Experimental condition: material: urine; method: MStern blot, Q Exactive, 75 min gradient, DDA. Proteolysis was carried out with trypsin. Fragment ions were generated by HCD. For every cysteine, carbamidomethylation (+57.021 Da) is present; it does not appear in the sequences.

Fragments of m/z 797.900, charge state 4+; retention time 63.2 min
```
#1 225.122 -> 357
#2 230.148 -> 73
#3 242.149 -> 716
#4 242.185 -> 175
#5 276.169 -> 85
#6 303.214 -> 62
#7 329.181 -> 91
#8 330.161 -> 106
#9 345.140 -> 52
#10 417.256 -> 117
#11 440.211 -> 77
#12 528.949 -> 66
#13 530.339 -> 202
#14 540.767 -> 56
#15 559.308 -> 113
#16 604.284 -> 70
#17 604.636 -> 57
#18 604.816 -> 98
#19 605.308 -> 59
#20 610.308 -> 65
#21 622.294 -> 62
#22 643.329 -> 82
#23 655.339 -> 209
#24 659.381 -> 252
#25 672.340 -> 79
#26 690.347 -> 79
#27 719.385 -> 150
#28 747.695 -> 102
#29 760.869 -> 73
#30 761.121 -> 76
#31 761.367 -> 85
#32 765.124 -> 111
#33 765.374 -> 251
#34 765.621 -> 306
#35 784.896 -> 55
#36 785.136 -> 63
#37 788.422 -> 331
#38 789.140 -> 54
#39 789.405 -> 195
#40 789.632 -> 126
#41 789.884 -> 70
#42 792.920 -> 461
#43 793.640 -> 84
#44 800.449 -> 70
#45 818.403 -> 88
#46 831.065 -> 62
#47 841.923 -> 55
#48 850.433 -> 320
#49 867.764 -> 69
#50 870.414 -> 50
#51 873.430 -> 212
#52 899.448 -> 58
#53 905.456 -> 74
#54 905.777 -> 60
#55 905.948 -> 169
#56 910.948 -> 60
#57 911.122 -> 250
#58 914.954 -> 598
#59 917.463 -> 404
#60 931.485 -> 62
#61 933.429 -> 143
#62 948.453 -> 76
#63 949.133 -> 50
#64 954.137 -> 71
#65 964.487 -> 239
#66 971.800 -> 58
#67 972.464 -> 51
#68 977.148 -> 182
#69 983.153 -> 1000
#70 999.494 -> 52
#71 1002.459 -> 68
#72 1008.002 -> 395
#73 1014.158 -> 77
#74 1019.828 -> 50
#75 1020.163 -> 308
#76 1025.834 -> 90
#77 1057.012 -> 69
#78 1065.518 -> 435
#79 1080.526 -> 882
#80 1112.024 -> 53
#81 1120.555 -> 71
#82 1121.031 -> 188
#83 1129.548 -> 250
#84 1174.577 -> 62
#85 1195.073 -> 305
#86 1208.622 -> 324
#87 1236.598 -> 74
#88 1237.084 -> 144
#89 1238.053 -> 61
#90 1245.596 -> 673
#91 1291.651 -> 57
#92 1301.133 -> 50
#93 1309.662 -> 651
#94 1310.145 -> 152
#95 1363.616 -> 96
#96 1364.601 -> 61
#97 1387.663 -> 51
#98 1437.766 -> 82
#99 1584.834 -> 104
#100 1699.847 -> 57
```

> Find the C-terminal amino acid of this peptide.
Residue: arginine (R).

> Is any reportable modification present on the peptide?
Modifications to report: none.

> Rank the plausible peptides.
LQSELKTMQDSVEDFKTKYEEEINKR
Reliability: 99%
Alternative assignments: n/a

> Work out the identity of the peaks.
983.153 y24(3+), 1080.526 y8, 242.149 b2, 1245.596 y20(2+), 1309.662 y10, 914.954 y14(2+), 792.920 y12(2+), 1065.518 y17(2+), 917.463 y7, 1008.002 y16(2+), 225.122 b2-17, 788.422 y6, 1208.622 y9, 850.433 y13(2+), 1195.073 y19(2+), 659.381 y5, 911.122 y22(3+), 1129.548 y18(2+), 964.487 y15(2+), 873.430 y21(3+), 655.339 y10(2+), 530.339 y4, 1121.031 y18-17(2+), 242.185 internal LK, 905.948 y14-18(2+), 719.385 y11(2+), 1237.084 y20-17(2+), 417.256 y3, 1584.834 y12, 604.816 y9(2+), 329.181 b3, 1025.834 y25(3+), 276.169 internal FK, 793.640 prec-17(4+), 1437.766 y11, 643.329 y15(3+), 672.340 y16(3+), 440.211 b4-18, 1236.598 y20-18(2+), 230.148 internal KT, 954.137 y23(3+), 800.449 b7, 1057.012 y17-17(2+), 528.949 y12(3+), 610.308 y14(3+), 622.294 b11-18(2+), 931.485 b8, 303.214 y2, 1174.577 b10, 899.448 y7-18, 1699.847 y13, 1291.651 y10-18, 540.767 y8(2+), 841.923 y13-17(2+), 345.140 internal QSE, 999.494 y16-17(2+), 1301.133 y21-17(2+)